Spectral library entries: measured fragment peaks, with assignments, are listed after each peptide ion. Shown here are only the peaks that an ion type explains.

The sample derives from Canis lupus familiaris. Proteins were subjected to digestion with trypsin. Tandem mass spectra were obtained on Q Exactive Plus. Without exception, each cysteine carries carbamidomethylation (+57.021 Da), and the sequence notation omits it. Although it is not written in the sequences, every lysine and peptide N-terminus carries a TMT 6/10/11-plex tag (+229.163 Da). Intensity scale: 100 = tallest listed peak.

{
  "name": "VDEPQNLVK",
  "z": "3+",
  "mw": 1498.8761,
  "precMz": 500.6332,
  "peaks": [[101.071, 8, "immonium Q"], [102.055, 8, "immonium E"], [226.119, 17, "int PQ"], [230.170, 53, "cleaved tag"], [301.243, 6, "a1"], [329.239, 11, "b1"], [340.162, 4, "int PQN"], [376.276, 100, "y1"], [444.265, 56, "b2"], [475.344, 78, "y2"], [545.313, 22, "a3"], [555.297, 14, "b3-H2O"], [573.308, 96, "b3"], [588.430, 13, "y3"], [670.361, 10, "b4"], [685.448, 4, "y4-NH3"], [702.473, 13, "y4"], [770.425, 5, "a5"], [798.419, 20, "b5"], [912.462, 11, "b6"]]
}
Match probability: 0.99